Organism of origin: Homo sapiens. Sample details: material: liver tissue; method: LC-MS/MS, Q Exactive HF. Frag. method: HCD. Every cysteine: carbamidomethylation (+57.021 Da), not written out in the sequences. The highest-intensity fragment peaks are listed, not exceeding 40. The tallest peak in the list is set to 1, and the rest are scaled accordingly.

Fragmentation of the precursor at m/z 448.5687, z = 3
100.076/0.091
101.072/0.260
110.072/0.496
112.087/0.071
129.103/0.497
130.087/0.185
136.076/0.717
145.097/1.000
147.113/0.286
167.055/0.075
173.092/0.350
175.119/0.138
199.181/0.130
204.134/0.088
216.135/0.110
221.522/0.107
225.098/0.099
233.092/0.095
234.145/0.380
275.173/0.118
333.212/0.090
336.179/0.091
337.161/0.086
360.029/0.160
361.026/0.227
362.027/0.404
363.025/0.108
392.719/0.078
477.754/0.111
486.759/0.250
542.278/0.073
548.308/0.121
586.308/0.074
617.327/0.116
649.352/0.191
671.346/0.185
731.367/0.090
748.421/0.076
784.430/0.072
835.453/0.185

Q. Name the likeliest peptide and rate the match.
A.
1. TAAQHSVTGSAVSK, firm

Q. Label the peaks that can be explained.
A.
  101.072 Imm-Q
  110.072 Imm-H
  129.103 y1-H2O
  130.087 y1-NH3
  145.097 a2
  147.113 y1
  173.092 b2
  216.135 a3
  225.098 internal-HS
  234.145 y2
  333.212 y3
  337.161 internal-AQH
  477.754 y10-H2O²⁺
  486.759 y10²⁺
  542.278 y11-NH3²⁺
  548.308 y6
  586.308 y12²⁺
  649.352 y7
  748.421 y8
  835.453 y9